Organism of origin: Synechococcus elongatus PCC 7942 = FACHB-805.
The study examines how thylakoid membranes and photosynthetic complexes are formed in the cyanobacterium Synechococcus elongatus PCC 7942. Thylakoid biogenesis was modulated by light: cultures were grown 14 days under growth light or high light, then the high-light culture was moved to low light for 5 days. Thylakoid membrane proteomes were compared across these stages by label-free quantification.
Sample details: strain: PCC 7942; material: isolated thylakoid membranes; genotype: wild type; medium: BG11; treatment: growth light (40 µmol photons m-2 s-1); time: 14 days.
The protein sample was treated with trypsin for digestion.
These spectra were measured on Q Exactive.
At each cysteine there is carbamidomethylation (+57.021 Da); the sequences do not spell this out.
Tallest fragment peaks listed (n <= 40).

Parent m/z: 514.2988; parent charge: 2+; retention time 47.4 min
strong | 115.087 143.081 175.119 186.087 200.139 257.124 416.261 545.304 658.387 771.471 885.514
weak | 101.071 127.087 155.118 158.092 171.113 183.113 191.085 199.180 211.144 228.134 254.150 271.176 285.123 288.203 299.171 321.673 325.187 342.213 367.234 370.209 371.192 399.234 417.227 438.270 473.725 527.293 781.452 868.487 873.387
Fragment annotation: 175.119 y1 +R, 288.203 y2 +L, 416.261 y3 +Q, 545.304 y4 +E, 658.387 y5 +L, 771.471 y6 +L, 885.514 y7 +N, 143.081 b2 +AA, 257.124 b3 +N, 370.209 b4 +L, 158.092 y1-NH3, 271.176 y2-NH3, 399.234 y3-NH3, 527.293 y4-H2O, 868.487 y7-NH3, 115.087 a2, 342.213 a4, 186.087 internal AN, 200.139 internal NL-CO, 228.134 internal NL, 299.171 internal ANL, 371.192 internal LEQ, 101.071 Q immonium
Candidate: AANLLEQLR
ID confidence: confident
PTMs: none; Chemical formula: C44H78N14O14; Monoisotopic mass: 1026.5822 Da; Error: +0.8 ppm; Bonds covered: 7 of 8; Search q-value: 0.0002